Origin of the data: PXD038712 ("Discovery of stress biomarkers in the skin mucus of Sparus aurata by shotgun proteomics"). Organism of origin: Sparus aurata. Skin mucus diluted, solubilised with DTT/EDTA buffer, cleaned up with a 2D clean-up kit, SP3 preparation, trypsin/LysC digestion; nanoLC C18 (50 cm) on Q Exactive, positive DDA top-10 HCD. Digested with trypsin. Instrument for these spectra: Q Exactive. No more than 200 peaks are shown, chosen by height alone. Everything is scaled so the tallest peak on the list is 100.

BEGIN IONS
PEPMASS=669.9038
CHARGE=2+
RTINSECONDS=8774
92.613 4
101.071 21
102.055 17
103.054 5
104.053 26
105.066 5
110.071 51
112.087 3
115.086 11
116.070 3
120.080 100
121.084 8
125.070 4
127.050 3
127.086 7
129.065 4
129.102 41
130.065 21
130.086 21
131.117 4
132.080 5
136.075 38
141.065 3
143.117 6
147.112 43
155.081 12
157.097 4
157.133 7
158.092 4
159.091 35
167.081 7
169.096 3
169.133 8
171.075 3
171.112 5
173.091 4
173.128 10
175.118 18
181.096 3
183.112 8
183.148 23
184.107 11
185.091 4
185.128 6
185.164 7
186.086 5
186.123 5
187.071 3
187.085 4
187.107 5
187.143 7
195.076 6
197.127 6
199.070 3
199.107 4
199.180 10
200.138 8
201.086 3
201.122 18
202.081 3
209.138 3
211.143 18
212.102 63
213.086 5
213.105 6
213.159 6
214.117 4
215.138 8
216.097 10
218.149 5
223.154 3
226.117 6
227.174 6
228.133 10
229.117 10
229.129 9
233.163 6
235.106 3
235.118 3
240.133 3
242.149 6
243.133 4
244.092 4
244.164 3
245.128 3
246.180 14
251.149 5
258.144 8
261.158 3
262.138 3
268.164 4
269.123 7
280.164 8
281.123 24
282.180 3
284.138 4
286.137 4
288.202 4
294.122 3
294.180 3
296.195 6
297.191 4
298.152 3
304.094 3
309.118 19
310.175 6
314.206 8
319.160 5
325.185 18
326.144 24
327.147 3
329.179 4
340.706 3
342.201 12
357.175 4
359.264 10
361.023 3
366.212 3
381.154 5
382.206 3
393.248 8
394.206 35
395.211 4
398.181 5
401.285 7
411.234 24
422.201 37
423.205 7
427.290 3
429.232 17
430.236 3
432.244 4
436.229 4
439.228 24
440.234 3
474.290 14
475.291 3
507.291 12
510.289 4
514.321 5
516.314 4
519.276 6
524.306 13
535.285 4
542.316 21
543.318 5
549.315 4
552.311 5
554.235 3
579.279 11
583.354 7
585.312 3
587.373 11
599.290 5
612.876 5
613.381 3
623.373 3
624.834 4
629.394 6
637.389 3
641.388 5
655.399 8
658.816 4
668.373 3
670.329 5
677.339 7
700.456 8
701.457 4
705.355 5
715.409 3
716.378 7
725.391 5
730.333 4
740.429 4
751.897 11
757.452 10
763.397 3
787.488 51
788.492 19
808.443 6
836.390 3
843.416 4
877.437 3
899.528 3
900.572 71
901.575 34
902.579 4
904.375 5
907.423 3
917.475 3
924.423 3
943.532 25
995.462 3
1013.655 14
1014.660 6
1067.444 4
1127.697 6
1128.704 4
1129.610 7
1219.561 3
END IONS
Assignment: GGPNIISLLDIVK 70%; else GGPNIISLIDIVK 25%
I/L variants: identical fragment masses.
Precursor neutral mass: 1337.793 Da
Peak assignments (first sequence): 129.102 (y1-H2O); 130.086 (y1-NH3); 147.112 (y1); 184.107 (a3); 212.102 (b3); 213.105 (b3+i); 246.180 (y2); 269.123 (int. GPN); 296.195 (int. IIS-H2O); 298.152 (a4); 309.118 (b4-NH3); 314.206 (int. IIS); 325.185 (int. PNI); 326.144 (b4); 327.147 (b4+i); 342.201 (int. LLD); 359.264 (y3); 382.206 (int. GPNI); 411.234 (a5); 422.201 (b5-NH3); 423.205 (b5-NH3+i); 427.290 (int. IISL); 429.232 (int. SLLD); 430.236 (int. SLLD+i); 439.228 (b5); 440.234 (b5+i); 474.290 (y4); 475.291 (y4+i); 535.285 (b6-NH3); 552.311 (b6); 587.373 (y5); 612.876 (y11(2+)); 613.381 (y11(2+)+i); 641.388 (y12(2+)); 700.456 (y6); 701.457 (y6+i); 787.488 (y7); 788.492 (y7+i); 900.572 (y8); 901.575 (y8+i); 902.579 (y8+2i); 1013.655 (y9); 1014.660 (y9+i); 1127.697 (y10); 1128.704 (y10+i)
Another precursor seems to contribute: NPWWQLDLLR (2+), giving 175.118 (y1); 288.202 (y2); 398.181 (b3); 401.285 (y3); 516.314 (y4); 629.394 (y5); 757.452 (y6); 943.532 (y7); 1129.610 (y8)